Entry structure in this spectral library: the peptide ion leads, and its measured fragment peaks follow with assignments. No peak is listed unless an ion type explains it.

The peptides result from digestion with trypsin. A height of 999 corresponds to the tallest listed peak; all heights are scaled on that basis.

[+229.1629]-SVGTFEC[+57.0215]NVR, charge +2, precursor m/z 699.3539
[112.085,79] "imm(R-17)"
[120.080,257] "imm(F)"
[133.042,210] "imm(C(cam))"
[158.090,208] "y1-17"
[175.117,999] "y1"
[230.170,657] "intact tag"
[257.162,63] "y2-17"
[317.201,56] "b1"
[416.267,54] "b2"
[473.290,125] "b3"
[546.343,52] "a4"
[548.261,150] "y4"
[574.335,268] "b4"
[690.850,132] "precursor-17^2"
[691.347,146] "precursor-17^2 M+1"
[721.406,163] "b5"
[822.456,68] "a6"
[850.441,221] "b6"
[982.442,225] "y8"
[1010.471,53] "b7"
[1081.504,92] "y9"
[1124.521,141] "b8"
Confidence: 99%